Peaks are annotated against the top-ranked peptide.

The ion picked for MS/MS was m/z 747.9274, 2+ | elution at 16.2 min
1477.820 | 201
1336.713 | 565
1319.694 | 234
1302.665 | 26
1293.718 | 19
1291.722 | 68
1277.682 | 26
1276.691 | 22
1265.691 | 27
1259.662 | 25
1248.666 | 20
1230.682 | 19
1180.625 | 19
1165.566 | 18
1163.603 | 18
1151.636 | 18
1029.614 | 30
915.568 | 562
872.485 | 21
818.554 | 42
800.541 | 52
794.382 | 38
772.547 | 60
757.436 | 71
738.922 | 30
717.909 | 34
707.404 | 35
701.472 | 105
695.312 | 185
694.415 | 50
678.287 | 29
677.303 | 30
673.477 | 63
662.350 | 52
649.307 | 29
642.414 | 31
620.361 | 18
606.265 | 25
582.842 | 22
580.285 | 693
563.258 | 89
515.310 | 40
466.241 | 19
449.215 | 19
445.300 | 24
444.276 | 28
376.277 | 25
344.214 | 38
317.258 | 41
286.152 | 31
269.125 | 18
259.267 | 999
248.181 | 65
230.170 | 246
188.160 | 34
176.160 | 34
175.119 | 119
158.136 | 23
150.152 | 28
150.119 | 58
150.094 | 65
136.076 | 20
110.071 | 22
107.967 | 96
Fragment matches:
175.119,y1
466.241,y3
580.285,y4
695.312,y5
794.382,y6
1151.636,y7
344.214,b1
701.472,b2
800.541,b3
915.568,b4
1029.614,b5
515.310,b5^2
286.152,y2-17
449.215,y3-17
563.258,y4-17
678.287,y5-17
673.477,a2
772.547,a3
738.922,precursor-18^2
136.076,immonium Y
230.170,whole tag
Top candidate: (tmt)-NK(tmt)VN(deam)NYQR [firm, 99%]
Molecular formula: C59[13C]8H109N17[15N]2O19
Calculated monoisotopic mass: 1493.8356 Da
Cleavages seen: 6 of 7
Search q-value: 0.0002
Protein match: Vegetative catalase (katA, P26901)
Taxon: Bacillus subtilis

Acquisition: Sample origin: Bacillus subtilis PY79. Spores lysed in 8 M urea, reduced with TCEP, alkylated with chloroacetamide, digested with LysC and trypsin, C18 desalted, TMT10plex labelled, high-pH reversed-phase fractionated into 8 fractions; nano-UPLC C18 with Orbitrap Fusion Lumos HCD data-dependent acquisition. Sample conditions: strain: PY79; material: mature spores; extract: high pH reversed-phase peptide fraction; fraction: 3. The digesting enzyme was trypsin.